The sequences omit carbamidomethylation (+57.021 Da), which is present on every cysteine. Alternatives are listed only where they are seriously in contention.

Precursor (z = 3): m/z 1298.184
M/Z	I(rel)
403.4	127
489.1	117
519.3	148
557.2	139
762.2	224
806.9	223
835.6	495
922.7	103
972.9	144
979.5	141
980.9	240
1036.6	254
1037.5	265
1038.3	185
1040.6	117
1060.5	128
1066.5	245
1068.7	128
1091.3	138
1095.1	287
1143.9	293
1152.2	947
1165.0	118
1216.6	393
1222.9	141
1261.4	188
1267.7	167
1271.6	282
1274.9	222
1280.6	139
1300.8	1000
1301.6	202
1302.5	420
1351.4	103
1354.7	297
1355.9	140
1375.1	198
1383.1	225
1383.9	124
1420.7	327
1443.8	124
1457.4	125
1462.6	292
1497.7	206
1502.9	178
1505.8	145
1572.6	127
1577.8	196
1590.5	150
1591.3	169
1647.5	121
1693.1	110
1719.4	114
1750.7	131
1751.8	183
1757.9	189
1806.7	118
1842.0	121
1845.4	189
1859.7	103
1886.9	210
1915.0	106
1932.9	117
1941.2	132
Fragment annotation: none
Ranking: no peptide assigned
Precursor neutral mass: 3891.530 Da

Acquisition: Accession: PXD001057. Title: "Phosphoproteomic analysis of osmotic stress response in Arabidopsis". The sample was prepared from Arabidopsis thaliana. Conditions of this sample: strain: Columbia-0; genotype: wild type; time: 10 d growth, 5 min treatment; medium: modified Murashige and Skoog liquid medium with 1% sucrose; extract: soluble fraction, phosphopeptides enriched by TiO2; fraction: SCX fraction 7. The spectra were recorded on LTQ Orbitrap. Low-resolution MS/MS; allow 0.5 m/z on fragment masses.